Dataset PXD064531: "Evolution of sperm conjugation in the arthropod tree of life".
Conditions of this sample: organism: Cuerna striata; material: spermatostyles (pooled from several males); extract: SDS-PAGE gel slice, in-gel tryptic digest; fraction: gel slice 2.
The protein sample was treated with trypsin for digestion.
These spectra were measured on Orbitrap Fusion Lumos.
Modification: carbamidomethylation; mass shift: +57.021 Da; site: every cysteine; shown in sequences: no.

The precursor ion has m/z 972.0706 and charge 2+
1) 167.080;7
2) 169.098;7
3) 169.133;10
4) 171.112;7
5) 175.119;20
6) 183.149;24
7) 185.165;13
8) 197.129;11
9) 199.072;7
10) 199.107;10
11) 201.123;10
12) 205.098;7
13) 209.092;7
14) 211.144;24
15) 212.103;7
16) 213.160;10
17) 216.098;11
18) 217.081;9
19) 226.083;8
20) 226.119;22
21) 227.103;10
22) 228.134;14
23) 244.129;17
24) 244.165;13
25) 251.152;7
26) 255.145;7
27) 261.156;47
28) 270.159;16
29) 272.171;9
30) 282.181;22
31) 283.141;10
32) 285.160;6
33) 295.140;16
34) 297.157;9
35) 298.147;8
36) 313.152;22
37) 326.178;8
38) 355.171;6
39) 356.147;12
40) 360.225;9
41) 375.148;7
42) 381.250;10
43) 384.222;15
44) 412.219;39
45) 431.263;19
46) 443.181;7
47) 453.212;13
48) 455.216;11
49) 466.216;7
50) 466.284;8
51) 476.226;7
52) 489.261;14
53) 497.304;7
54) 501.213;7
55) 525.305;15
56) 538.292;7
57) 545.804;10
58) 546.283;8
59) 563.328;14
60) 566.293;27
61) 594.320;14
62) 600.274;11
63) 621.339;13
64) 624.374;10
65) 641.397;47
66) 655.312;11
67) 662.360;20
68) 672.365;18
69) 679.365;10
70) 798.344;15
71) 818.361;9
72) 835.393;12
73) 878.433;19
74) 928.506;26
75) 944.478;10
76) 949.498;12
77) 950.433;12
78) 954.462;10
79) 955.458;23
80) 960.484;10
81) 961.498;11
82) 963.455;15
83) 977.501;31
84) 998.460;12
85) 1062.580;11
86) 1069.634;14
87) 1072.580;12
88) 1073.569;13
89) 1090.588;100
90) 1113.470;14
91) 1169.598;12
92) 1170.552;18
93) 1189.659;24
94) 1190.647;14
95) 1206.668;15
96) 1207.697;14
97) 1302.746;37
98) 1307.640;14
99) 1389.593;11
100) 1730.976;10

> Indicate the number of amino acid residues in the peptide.
18 residues.

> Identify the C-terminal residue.
Lysine (K).

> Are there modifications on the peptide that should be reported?
Negative.

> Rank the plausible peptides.
VLPTNVLHSEVLPIAVNK 99%

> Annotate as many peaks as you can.
185.165: a2, 213.160: b2, 244.129: y2-17, 261.156: y2, 282.181: int(PIA), 295.140: int(PTN-18), 313.152: int(PTN), 360.225: y3, 381.250: int(PIAV), 412.219: int(PTNV), 431.263: y4, 453.212: int(HSEV), 525.305: b5, 545.804: b10^2, 624.374: b6, 641.397: y6, 662.360: int(PTNVLH), 1069.634: y10, 1072.580: b10-18, 1073.569: b10-17, 1090.588: b10, 1189.659: b11, 1206.668: y11, 1302.746: b12, 1730.976: y16

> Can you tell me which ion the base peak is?
m/z 1090.588 is identified as b10, representing the first 10 residues (VLPTNVLHSE), charge 1+.

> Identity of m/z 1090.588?
The annotation at m/z 1090.588 is b10, which stands for the first 10 residues (VLPTNVLHSE), charge 1+.

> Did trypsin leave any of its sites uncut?
Count: 0.

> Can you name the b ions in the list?
b2, b5, b6, b10, b11 and b12.